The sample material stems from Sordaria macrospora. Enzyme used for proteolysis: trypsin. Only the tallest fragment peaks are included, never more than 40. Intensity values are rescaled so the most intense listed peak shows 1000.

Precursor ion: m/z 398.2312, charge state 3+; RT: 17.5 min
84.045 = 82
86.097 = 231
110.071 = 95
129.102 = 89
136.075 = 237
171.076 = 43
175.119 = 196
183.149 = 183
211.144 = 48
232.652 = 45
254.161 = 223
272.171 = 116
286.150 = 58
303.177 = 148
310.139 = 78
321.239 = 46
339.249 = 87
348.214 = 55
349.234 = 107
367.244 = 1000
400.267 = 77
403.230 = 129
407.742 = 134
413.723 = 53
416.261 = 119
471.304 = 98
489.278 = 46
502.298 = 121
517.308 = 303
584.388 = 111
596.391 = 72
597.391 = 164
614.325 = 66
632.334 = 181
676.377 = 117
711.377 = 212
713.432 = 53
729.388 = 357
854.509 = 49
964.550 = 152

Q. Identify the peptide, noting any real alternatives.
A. RPLPPDTLQR 0.99

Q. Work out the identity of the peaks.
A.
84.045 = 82 immonium Q-NH3
86.097 = 231 immonium L/I
110.071 = 95 ?
129.102 = 89 ?
136.075 = 237 ?
171.076 = 43 ?
175.119 = 196 y1
183.149 = 183 internal PL-CO
211.144 = 48 internal PL
232.652 = 45 b4^2
254.161 = 223 b2
272.171 = 116 b5-H2O^2
286.150 = 58 y2-NH3
303.177 = 148 y2
310.139 = 78 internal PPD
321.239 = 46 ?
339.249 = 87 a3
348.214 = 55 ?
349.234 = 107 b3-H2O
367.244 = 1000 b3
400.267 = 77 ?
403.230 = 129 ?
407.742 = 134 ?
413.723 = 53 y7^2
416.261 = 119 y3
471.304 = 98 ?
489.278 = 46 ?
502.298 = 121 ?
517.308 = 303 y4
584.388 = 111 ?
596.391 = 72 ?
597.391 = 164 ?
614.325 = 66 y5-H2O
632.334 = 181 y5
676.377 = 117 b6
711.377 = 212 y6-H2O
713.432 = 53 ?
729.388 = 357 y6
854.509 = 49 ?
964.550 = 152 ?
Likely also present: ESYTELAKPR/3 at m/z 398.54, with 400.267 (y3); 471.304 (y4); 584.388 (y5); 713.432 (y6)